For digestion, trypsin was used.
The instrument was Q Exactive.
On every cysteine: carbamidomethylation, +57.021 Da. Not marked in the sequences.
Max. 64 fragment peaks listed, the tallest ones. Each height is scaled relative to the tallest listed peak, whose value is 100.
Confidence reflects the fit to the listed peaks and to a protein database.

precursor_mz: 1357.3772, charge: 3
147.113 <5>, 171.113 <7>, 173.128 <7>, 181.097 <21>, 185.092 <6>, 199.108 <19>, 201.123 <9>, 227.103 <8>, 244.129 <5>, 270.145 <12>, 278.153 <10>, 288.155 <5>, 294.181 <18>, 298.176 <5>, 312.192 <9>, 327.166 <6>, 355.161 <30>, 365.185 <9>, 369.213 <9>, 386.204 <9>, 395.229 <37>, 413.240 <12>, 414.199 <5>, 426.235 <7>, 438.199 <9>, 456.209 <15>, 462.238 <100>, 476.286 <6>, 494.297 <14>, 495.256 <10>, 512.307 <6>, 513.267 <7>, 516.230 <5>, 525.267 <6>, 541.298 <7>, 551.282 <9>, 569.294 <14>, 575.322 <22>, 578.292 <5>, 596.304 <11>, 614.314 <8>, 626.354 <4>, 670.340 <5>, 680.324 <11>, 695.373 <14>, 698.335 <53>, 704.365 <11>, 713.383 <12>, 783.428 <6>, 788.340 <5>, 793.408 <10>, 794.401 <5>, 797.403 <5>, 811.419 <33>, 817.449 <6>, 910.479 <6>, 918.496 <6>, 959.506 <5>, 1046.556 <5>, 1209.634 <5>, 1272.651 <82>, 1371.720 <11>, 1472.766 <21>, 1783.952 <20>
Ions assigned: y4 = 462.238, y11 = 1272.651, internal PEQTLE = 698.335, internal PEQ = 355.161, y5 = 575.322, y13 = 1472.766, internal PT-H2O = 181.097, y16 = 1783.952, internal PT = 199.108, internal LPT-H2O = 294.181, internal PEQT = 456.209, internal PEQTL = 569.294, b8-H2O = 713.383, internal PTIT = 413.240, b3-H2O = 270.145, y6 = 704.365, y12 = 1371.720, y2 = 278.153, internal LPT = 312.192, b4-H2O = 369.213, b2 = 201.123, internal NTVA = 386.204, y3 = 365.185, b7-H2O = 614.314, internal PE = 227.103, a2 = 173.128, internal VA = 171.113, b6-H2O = 513.267, b5-H2O = 426.235, internal PTITV = 512.307, y8 = 918.496, y7 = 817.449, internal PS = 185.092, b3 = 288.155, internal TVP = 298.176, internal NIAD = 414.199, b10 = 959.506, y9 = 1046.556, internal SVG = 244.129, y1 = 147.113
Peptide: SISVGSTVLDLNTVASNIADSELPTITVPEQTLEIPSMK - 0.90
Monoisotopic mass: 4069.1028 Da; Matched intensity: 73%; Cleavages seen: 16 of 38; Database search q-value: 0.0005; Residues whose order the peaks leave open: S1-I2, V4-D10, L11-L23, P24-I26, P29-E30